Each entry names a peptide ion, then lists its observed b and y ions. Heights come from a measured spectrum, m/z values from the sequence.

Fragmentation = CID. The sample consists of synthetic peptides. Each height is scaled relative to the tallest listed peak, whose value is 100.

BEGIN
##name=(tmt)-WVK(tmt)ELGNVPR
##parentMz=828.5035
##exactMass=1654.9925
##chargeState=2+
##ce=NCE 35
mz	rel. int. (%)	Annotation
643.3871	100	b7^2+
655.3886	89	y6
692.9213	83	b8^2+
1001.6184	71	b4
1384.8353	47	b8
784.4312	43	y7
741.4477	37	b9^2+
1141.6891	36	y8
1240.7574	34	y9
1285.7668	28	b7
872.5758	24	b3
416.2495	23	b1
542.3045	20	y5
515.3179	17	b2
1114.7025	16	b5
272.1717	15	y2
1481.8881	15	b9
586.3656	12	b6^2+
557.8549	11	b5^2+
571.3481	9	y8^2+
620.8824	9	y9^2+
1171.7240	8	b6
371.2401	6	y3
485.2831	5	y4
END

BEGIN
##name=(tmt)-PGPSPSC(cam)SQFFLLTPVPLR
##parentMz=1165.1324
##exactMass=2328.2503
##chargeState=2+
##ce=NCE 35
mz	rel. int. (%)	Annotation
1761.9357	100	y15
1127.5353	95	b9
1647.8402	89	b13
1748.8879	68	b14
581.3770	58	y5
1946.0204	58	y17
1055.6611	53	y9
1534.7562	47	b12
1945.0090	47	b16
682.4246	42	y6
1202.7296	42	y10
912.4446	37	b7
568.3292	32	b4
999.4767	32	b8
1274.6036	32	b10
752.4140	26	b6
973.5139	26	y17^2+
1417.8202	26	y12
1421.6721	26	b11
795.5087	21	y7
881.4714	21	y15^2+
908.5928	21	y8
1577.8508	21	y13
384.2444	16	b2
601.8684	16	y10^2+
924.9875	16	y16^2+
1002.0246	16	y18^2+
1330.7882	16	y11
385.2558	11	y3
665.3820	11	b5
709.4138	11	y12^2+
1664.8829	11	y14
789.4291	5	y13^2+
END

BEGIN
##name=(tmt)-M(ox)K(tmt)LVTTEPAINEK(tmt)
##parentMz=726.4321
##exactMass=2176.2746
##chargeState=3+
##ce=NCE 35
mz	rel. int. (%)	Annotation
639.3806	100	b7^2+
900.5352	81	y6
619.3613	38	y3
901.5103	38	b12^2+
450.7712	31	y6^2+
779.9676	25	b10^2+
376.2757	19	y1
473.8116	19	b4^2+
574.8593	19	b6^2+
505.3183	12	y2
524.3354	12	b5^2+
732.4453	12	y4
1277.7539	12	b7
687.9070	6	b8^2+
803.4824	6	y5
1231.6731	6	y9
END

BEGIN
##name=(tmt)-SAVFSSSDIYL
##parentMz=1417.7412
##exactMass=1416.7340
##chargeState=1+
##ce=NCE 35
mz	rel. int. (%)	Annotation
1010.4992	100	b8
1123.5833	70	b9
1286.6466	56	b10
634.3762	11	b4
487.3078	9	b3
721.4082	8	b5
808.4402	6	b6
895.4723	6	b7
END

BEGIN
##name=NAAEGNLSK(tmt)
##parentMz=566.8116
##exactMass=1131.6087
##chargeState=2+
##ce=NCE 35
mz	rel. int. (%)	Annotation
557.2314	100	b6
463.3078	44	y2
474.2716	19	y7^2+
376.2757	19	y1
670.3155	18	b7
747.4562	16	y5
876.4988	11	y6
576.3918	10	y3
386.1670	7	b4
690.4348	5	y4
257.1244	4	b3
443.1885	4	b5
509.7902	4	y8^2+
757.3475	4	b8
186.0873	3	b2
438.7531	3	y6^2+
947.5359	2	y7
345.7210	1	y4^2+
1018.5731	1	y8
END

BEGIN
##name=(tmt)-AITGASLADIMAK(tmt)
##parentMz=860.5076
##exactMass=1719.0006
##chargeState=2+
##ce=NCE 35
mz	rel. int. (%)	Annotation
691.4374	100	y4
1029.5778	90	b9
1306.7238	50	y11
578.3533	35	y3
1077.6176	35	y8
877.5015	32	y6
1205.6761	32	y10
414.2914	31	b2
643.3976	31	b5
806.4644	31	y5
730.4297	29	b6
447.3128	25	y2
301.2073	24	b1
376.2757	24	y1
1142.6619	24	b10
914.5508	23	b8
515.3391	22	b3
572.3605	20	b4
1419.8079	20	y12
843.5137	19	b7
990.5855	19	y7
1273.7024	19	b11
1344.7395	16	b12
1148.6547	12	y9
END

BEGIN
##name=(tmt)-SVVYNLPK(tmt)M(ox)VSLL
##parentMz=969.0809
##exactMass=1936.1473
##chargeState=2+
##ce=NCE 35
mz	rel. int. (%)	Annotation
905.5294	100	b6
903.5336	85	b12^2+
846.9916	53	b11^2+
1032.6324	52	y7
792.4453	45	b5
803.4756	45	b10^2+
515.3391	41	b3
753.9413	38	b9^2+
678.4024	32	b4
680.4236	30	b8^2+
416.2707	26	b2
935.5797	22	y6
1422.8228	21	y10
1259.7595	17	y9
1145.7166	14	y8
1359.8401	12	b8
1521.8912	8	y11
317.2022	7	b1
810.9835	6	y12^2+
630.3834	5	y9^2+
1620.9596	4	y12
573.3619	3	y8^2+
761.4492	3	y11^2+
1002.5822	2	b7
711.9150	1	y10^2+
END

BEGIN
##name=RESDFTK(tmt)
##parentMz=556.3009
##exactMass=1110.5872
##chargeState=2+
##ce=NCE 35
mz	rel. int. (%)	Annotation
624.3918	100	y3
488.2100	97	b4
955.4934	23	y6
376.2757	17	y1
477.3234	17	y2
478.2503	14	y6^2+
826.4508	7	y5
736.3260	6	b6
739.4188	6	y4
373.1830	4	b3
286.1510	3	b2
635.2784	3	b5
244.6086	2	b4^2+
318.1428	1	b5^2+
END